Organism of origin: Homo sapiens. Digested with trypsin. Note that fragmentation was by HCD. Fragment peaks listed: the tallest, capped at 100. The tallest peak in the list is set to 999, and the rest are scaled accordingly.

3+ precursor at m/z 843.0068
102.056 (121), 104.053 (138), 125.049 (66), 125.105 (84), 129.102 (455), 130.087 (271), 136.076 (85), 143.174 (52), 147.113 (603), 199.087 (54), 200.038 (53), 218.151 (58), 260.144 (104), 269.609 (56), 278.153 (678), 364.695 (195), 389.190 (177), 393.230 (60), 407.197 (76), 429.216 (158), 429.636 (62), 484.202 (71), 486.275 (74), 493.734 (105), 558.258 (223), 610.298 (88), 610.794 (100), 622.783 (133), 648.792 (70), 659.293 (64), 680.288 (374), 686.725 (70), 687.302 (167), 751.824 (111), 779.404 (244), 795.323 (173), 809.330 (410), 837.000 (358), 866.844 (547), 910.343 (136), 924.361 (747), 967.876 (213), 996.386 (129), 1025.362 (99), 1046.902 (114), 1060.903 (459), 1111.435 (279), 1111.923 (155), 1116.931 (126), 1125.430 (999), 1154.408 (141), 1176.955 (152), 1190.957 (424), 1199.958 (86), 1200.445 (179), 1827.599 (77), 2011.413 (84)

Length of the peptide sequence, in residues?
Length: 22 residues.

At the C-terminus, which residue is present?
Residue: lysine (K).

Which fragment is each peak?
- imm. E, 102.056
- imm. M, 104.053
- y1-H2O, 129.102
- y1-NH3, 130.087
- y1, 147.113
- y2-H2O, 260.144
- y2, 278.153
- b7(2+), 364.695
- y3-H2O, 389.190
- y3, 407.197
- b8(2+), 429.216
- b9(2+), 493.734
- b10(2+), 558.258
- b11(2+), 622.783
- y6, 680.288
- b12(2+), 687.302
- b13(2+), 751.824
- y7, 795.323
- b14(2+), 809.330
- p-H2O(3+), 837.000
- b15(2+), 866.844
- y8, 910.343
- b16(2+), 924.361
- b17(2+), 967.876
- b18(2+), 996.386
- y9, 1025.362
- b19(2+), 1060.903
- b20-NH3(2+), 1116.931
- b20(2+), 1125.430
- y10, 1154.408
- b21(2+), 1190.957

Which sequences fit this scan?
{"ASRRGAEEEEEEEDDDSGEEMK": 0.99}